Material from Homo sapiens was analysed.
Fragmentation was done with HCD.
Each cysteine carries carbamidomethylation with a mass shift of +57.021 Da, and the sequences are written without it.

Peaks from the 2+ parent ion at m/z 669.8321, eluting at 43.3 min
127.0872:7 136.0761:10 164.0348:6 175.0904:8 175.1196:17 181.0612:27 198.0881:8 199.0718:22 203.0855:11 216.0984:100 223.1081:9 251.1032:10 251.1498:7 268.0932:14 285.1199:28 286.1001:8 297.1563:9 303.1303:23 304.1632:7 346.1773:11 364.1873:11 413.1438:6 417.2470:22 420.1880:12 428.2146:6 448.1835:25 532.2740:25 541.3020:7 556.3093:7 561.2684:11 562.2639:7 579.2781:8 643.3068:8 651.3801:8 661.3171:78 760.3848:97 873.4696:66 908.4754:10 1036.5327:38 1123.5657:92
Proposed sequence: SQSYLVEDLER
Estimated probability: 0.99
PTMs: none; Elemental formula: C57H91N15O22; Theoretical neutral mass: 1337.6463 Da; Observed mass: 1337.650 Da; Order taken from the database: S1-Q2
Matched peaks:
175.1196: y1
304.1632: y2
417.2470: y3
532.2740: y4
661.3171: y5
760.3848: y6
873.4696: y7
1036.5327: y8
1123.5657: y9
216.0984: b2
303.1303: b3
579.2781: b5
643.3068: y5-H2O
198.0881: b2-H2O
199.0718: b2-NH3
285.1199: b3-H2O
448.1835: b4-H2O
561.2684: b5-H2O
223.1081: internal SY-CO
251.1032: internal SY
346.1773: internal SYL-H2O
364.1873: internal SYL
136.0761: imm. Y